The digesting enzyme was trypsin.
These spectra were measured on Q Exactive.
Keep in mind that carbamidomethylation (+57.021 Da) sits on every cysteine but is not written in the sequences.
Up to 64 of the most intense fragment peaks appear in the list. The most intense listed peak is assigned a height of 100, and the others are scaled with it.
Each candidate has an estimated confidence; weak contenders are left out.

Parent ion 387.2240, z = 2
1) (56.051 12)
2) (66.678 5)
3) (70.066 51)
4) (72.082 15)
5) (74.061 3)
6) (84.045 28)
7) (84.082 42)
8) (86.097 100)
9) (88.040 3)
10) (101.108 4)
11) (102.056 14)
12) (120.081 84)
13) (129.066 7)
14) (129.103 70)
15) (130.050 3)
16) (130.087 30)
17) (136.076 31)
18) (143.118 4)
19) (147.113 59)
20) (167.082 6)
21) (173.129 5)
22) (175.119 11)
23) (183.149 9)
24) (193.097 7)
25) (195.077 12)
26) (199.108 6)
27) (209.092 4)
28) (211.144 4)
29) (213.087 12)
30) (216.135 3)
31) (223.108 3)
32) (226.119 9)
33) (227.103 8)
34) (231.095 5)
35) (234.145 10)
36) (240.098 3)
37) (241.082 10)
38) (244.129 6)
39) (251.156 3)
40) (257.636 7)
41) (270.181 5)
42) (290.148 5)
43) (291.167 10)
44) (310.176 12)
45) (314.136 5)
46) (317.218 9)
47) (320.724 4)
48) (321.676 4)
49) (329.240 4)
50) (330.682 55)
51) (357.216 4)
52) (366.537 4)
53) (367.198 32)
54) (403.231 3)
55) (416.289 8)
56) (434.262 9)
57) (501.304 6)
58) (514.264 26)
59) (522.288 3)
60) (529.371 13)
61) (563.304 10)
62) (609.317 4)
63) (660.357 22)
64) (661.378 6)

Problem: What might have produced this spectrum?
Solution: LPESLSK
Certainty: almost certain, 99%

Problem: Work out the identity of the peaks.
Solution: 147.113 is y1, 234.145 is y2, 434.262 is y4, 563.304 is y5, 660.357 is y6, 330.682 is y6++, 211.144 is b2, 129.103 is y1-H2O, 130.087 is y1-NH3, 216.135 is y2-H2O, 321.676 is y6-H2O++, 522.288 is b5-H2O, 183.149 is a2, 314.136 is int PES, 70.066 is immonium P, 84.045 is immonium E-H2O, 84.082 is immonium K-NH3, 86.097 is immonium L/I, 101.108 is immonium K, 102.056 is immonium E
Probably co-isolated: DKLVGLK [z=2] - 244.129 is b2, 317.218 is y3, 357.216 is b3, 416.289 is y4, 529.371 is y5